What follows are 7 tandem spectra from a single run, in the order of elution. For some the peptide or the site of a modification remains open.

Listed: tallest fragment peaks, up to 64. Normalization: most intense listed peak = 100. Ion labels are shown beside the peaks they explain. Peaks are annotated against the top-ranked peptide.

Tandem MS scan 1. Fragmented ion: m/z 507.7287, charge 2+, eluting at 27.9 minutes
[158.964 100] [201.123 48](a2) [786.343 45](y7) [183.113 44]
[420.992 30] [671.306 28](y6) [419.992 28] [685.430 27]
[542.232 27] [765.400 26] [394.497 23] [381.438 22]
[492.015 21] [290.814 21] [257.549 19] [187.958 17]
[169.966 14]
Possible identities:
1) EVDTGNHDK	more likely than not, 75%

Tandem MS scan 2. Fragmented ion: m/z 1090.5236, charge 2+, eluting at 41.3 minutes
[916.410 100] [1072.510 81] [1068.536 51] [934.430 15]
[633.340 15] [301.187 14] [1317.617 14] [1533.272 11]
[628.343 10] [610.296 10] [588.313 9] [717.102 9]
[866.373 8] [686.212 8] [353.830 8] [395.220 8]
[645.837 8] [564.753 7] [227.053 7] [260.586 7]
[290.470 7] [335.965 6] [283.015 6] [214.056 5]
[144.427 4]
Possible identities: unidentified

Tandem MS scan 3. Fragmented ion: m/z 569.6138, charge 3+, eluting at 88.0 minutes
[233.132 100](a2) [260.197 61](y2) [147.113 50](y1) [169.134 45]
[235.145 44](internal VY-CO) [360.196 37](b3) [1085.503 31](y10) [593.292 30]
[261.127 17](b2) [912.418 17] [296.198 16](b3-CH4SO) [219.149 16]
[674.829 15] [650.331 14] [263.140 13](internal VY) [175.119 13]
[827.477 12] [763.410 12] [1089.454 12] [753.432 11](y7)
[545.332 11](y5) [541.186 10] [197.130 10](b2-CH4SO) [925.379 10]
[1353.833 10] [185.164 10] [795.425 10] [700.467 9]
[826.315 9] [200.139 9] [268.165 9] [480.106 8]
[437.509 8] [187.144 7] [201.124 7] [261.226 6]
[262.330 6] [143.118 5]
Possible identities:
1) M[Oxidation]IVYVGC[Carbamidomethyl]DHAGLDLK	highly likely, 90%

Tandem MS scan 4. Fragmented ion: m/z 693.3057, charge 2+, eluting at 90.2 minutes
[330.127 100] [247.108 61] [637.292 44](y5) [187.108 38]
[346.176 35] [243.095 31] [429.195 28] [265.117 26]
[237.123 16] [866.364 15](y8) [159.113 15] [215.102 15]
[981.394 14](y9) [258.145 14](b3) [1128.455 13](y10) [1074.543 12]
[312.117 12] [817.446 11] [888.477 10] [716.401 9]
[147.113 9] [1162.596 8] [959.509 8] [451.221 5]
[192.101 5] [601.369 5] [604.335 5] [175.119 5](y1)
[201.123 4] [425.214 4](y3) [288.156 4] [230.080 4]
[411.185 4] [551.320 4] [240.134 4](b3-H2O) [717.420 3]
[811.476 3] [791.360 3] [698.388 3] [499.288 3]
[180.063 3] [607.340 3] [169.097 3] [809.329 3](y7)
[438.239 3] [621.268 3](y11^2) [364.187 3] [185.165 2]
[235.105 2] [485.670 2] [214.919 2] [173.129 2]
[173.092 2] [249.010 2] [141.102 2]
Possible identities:
1) SGIFDGGDPDYSR	highly likely, 95%

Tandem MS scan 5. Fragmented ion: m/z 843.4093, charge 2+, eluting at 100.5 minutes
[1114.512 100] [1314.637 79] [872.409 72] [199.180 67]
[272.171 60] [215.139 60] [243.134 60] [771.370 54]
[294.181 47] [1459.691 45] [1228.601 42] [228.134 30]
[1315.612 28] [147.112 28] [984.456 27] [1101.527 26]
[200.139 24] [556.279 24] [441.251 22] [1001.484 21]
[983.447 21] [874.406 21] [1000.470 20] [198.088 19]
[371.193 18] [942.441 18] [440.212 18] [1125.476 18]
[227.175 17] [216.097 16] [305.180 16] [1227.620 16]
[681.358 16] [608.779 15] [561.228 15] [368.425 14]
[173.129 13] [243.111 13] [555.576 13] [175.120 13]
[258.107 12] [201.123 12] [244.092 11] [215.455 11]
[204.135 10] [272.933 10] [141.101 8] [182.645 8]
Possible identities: no reliable match

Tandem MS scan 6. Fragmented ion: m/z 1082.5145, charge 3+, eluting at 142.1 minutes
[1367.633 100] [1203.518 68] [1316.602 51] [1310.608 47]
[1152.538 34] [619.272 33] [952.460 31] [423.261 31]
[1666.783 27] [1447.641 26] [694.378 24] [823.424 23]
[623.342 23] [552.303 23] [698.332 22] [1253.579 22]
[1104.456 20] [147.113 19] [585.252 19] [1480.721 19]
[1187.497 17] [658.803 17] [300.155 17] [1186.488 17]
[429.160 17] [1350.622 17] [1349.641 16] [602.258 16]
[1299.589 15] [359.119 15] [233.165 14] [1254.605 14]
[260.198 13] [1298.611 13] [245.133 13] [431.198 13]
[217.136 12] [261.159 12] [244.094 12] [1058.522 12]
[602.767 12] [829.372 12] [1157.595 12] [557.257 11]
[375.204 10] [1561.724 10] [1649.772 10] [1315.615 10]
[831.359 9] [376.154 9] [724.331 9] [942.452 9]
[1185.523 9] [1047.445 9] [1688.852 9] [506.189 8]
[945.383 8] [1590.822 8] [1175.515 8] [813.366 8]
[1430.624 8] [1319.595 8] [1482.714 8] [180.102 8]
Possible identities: unknown

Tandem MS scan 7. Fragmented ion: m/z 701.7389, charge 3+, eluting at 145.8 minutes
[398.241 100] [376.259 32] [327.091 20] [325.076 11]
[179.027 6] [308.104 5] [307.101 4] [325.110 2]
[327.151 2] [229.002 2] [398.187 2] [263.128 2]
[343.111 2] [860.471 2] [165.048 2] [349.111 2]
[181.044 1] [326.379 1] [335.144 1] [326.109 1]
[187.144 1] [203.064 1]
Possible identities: not identified

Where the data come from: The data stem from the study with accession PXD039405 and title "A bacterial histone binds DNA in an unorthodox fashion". Conditions of this sample: organism: Bdellovibrio bacteriovorus; material: cells; extract: whole cell extract; method: Q Exactive, HCD, 120 min gradient. The peptides come from proteins digested with trypsin. The fragmentation method was HCD.